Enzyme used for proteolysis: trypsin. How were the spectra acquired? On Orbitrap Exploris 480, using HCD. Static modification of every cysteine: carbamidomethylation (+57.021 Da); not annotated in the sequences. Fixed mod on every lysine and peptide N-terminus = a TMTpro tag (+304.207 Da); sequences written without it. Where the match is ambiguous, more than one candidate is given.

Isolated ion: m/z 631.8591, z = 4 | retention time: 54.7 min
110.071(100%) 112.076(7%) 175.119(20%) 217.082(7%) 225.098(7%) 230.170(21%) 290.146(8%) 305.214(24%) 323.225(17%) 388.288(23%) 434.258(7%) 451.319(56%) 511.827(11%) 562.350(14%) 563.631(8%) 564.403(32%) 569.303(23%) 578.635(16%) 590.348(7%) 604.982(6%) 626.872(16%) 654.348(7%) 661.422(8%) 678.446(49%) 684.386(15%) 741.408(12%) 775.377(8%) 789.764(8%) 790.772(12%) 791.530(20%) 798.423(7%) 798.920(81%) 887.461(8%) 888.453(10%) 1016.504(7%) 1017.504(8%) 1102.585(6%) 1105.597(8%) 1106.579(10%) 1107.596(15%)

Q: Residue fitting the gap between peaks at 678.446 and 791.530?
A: Measured gap 113.084 versus residue mass 113.084: a match to leucine or isoleucine (L/I).

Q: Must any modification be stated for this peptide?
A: Yes, the peptide has deamidation on N7.

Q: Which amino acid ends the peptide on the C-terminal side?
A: Lysine [K].

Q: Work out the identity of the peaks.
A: imm H (110.071); b9(2+) (798.920); y1 (451.319); y3 (678.446); y2 (564.403); tag ion (305.214); y4 (791.530); b10(3+) (578.635); b6(2+) (626.872); b7(2+) (684.386); b5(2+) (562.350); b8(2+) (741.408); b4(2+) (511.827); y3-NH3 (661.422); b1 (434.258); b3 (590.348); b12(3+) (654.348)

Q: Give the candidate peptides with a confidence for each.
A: EGVKTEN[Deamidated]NDHINLK [high, 85%] or EGVKTENN[Deamidated]DHINLK [very low, 10%]
These differ only in where the modification sits.

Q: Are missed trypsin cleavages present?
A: Uncut after K4; total 1.

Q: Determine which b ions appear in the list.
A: b1, b3, b4, b5, b6, b7, b8, b9, b10 and b12.

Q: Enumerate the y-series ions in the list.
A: y1, y2, y3 and y4.

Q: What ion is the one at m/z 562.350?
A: m/z 562.350 is b5(2+): the first 5 residues (EGVKT), charge 2+.